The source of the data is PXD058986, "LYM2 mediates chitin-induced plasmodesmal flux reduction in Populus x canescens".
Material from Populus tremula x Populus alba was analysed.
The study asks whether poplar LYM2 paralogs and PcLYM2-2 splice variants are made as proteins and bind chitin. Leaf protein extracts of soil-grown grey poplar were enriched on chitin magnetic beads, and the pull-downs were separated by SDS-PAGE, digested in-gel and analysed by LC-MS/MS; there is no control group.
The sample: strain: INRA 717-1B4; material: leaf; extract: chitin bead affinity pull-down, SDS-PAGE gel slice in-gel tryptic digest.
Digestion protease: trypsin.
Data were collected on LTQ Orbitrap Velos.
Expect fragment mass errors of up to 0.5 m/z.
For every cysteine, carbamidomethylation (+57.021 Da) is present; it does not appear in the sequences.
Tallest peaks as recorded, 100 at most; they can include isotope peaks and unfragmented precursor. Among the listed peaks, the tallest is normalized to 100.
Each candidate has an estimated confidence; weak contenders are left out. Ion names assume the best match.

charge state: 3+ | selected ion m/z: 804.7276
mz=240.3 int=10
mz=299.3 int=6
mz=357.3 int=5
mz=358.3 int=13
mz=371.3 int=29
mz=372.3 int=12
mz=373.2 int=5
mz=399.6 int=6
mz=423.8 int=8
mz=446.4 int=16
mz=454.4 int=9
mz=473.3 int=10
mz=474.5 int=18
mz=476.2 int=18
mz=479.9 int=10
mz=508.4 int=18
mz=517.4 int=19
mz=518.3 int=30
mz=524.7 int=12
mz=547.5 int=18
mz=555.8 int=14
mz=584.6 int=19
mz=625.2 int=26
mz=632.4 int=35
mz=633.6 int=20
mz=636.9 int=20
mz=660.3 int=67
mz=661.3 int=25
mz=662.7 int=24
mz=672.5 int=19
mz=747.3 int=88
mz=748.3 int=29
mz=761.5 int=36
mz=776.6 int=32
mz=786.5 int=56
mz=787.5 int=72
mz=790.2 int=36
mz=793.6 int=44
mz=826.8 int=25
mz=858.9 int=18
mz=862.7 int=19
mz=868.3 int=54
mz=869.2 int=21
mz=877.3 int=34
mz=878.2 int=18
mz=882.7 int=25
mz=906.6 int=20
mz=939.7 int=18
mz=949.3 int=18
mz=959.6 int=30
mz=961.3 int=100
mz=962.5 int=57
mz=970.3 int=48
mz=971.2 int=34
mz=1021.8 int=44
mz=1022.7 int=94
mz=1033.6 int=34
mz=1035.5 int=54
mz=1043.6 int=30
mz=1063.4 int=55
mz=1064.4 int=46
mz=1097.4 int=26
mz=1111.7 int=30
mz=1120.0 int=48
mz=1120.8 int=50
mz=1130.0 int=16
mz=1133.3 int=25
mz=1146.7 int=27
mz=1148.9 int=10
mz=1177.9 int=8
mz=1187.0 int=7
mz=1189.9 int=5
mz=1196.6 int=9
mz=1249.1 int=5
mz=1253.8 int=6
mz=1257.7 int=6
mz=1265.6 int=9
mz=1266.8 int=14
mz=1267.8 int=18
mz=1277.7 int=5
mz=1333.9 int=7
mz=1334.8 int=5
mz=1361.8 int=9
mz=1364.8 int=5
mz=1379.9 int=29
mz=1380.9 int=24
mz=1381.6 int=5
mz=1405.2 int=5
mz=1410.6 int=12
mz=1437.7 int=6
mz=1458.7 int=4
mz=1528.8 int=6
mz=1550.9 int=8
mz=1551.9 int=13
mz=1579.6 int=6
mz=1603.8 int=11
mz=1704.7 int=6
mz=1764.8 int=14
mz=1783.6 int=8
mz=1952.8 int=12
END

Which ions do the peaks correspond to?
299.3 is a4+, 371.3 is y3+, 446.4 is a5+, 474.5 is b5+ or b9++, 517.4 is y9++, 518.3 is y4+, 632.4 is y5+, 660.3 is b6+ or y12++, 747.3 is b7+, 748.3 is b7+ 13C, 761.5 is y6+, 790.2 is y14++, 826.8 is b16++, 862.7 is y7+, 877.3 is y16++, 970.3 is y17++, 1021.8 is b19++, 1033.6 is y9+, 1043.6 is y18++, 1120.0 is b21++, 1146.7 is y10+, 1266.8 is b12+, 1361.8 is b13-H2O+, 1379.9 is b13+, 1380.9 is b13+ 13C, 1550.9 is b15+

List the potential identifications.
GVLGFWSSLM[Oxidation]TALGNTENM[Oxidation]PVR
Estimated probability: 99%

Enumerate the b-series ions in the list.
b7, b12, b13, b15, b16, b19 and b21.